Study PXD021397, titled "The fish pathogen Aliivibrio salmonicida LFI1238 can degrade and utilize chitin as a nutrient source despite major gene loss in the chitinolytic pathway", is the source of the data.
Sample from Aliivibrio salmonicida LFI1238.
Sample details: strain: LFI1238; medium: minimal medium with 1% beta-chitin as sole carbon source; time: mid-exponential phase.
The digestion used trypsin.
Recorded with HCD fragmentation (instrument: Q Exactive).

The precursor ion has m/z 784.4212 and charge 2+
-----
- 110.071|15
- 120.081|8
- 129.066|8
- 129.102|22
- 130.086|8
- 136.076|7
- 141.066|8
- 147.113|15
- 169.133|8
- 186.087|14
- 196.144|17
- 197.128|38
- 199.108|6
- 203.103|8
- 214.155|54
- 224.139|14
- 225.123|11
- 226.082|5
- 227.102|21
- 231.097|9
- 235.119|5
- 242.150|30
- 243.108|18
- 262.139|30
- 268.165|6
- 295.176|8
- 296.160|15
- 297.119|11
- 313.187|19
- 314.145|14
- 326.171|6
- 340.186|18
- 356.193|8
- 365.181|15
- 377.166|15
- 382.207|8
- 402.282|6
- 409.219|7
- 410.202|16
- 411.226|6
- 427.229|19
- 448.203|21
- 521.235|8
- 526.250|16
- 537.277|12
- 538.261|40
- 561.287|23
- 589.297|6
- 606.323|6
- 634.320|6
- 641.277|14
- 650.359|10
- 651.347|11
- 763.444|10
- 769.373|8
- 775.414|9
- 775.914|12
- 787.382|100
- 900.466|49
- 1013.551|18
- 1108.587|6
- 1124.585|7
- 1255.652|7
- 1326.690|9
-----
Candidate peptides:
* QLANQILPELADDK 99%
Formula: C68H114N18O24
Precursor mass error: +1.6 ppm
Matched intensity: 78%
Bonds covered: 11 of 13
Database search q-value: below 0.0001
Protein's organism: Aliivibrio salmonicida
Fragment annotation: 147.113 (y1), 262.139 (y2), 377.166 (y3), 448.203 (y4), 561.287 (y5), 787.382 (y7), 900.466 (y8), 1013.551 (y9), 1255.652 (y11), 1326.690 (y12), 242.150 (b2), 313.187 (b3), 427.229 (b4), 129.102 (y1-18), 130.086 (y1-17), 769.373 (y7-18), 1124.585 (y10-17), 224.139 (b2-18), 225.123 (b2-17), 295.176 (b3-18), 296.160 (b3-17), 409.219 (b4-18), 410.202 (b4-17), 537.277 (b5-18), 538.261 (b5-17), 650.359 (b6-18), 651.347 (b6-17), 763.444 (b7-18), 214.155 (a2), 775.414 (prec-18(2+)), 186.087 (int AN), 199.108 (int PE-28), 227.102 (int PE), 243.108 (int NQ), 314.145 (int ANQ), 340.186 (int LPE), 356.193 (int NQI), 411.226 (int PELA), 526.250 (int PELAD), 641.277 (int PELADD), 775.914 (prec-18(2+) isotope)